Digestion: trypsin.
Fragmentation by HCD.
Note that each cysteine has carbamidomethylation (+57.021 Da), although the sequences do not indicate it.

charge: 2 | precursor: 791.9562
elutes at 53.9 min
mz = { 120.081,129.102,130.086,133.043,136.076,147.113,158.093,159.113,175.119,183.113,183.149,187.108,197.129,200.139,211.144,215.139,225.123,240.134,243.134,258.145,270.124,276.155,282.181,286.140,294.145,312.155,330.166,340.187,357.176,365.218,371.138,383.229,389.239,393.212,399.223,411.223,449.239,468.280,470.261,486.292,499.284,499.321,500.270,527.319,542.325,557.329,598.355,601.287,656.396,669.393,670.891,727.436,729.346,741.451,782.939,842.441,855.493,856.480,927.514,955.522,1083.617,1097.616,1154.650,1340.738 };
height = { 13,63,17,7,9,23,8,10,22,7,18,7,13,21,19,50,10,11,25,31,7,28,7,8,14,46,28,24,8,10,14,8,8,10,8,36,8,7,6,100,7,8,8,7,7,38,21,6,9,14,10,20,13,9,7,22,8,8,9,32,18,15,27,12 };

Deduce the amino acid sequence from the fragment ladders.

Precursor: m/z 791.9562; charge: 2+; neutral mass: 1581.898 Da.

Starting from water plus a proton (19.018), the y series reads from the C-terminus:
y1 147.113: +128.095 = K
y2 276.155: +129.042 = E
y3 389.239: +113.084 = L/I
y4 486.292: +97.053 = P
y5 557.329: +71.037 = A
y6 656.396: +99.067 = V
y7 727.436: +71.040 = A
How far from the last y ion to MH+? 855.47 = an open gap

b ladder as read from the N-terminus, with a proton (1.007) as the base:
b2 243.134: +242.127 = a gap that fits E + L/I, or K + N (order open)
b3 330.166: +87.032 = S
b5 500.270: +170.104 = a gap that fits A + V, or G + L/I (order open)
b7 741.451: +241.181 = a gap that fits K + L/I (order open)
b8 856.480: +115.029 = D
b9 927.514: +71.034 = A
b11 1097.616: +170.102 = a gap that fits A + V, or G + L/I (order open)

Together the steps give [gap 242.127]S[gap 170.104][gap 241.181]DAVAPLEK, with each open stretch written as its mass. L is written for L/I.

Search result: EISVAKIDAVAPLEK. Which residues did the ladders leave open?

242.127 Da is EI, whose residues add up to 242.127.
170.104 Da is VA, whose residues add up to 170.106.
241.181 Da is KI, whose residues add up to 241.179.
Peptide mass: 1581.898 Da (calculated).

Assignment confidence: 99%
Identified fragments: 486.292 [y4]; 129.102 [y1-18]; 215.139 [a2]; 312.155 [b3-18]; 557.329 [y5]; 411.223 [b4-18]; 258.145 [y2-18]; 330.166 [b3]; 276.155 [y2]; 243.134 [b2]; 340.187 [int. PLE]; 147.113 [y1]; 200.139 [int. AK]; 727.436 [y7]; 211.144 [int. PL]; 183.149 [int. PL-28]; 130.086 [y1-17]; 1097.616 [b11]; 225.123 [b2-18]; 159.113 [int. SV-28]; 670.891 [y13^2+]; 741.451 [b7]; 656.396 [y6]; 927.514 [b9]; 357.176 [int. DAVA]; 389.239 [y3]; 856.480 [b8]; 500.270 [b5]; 399.223 [int. IDAV]; 286.140 [int. DAV]; 542.325 [y10^2+]; 282.181 [int. APL]; 187.108 [int. SV]; 468.280 [y4-18]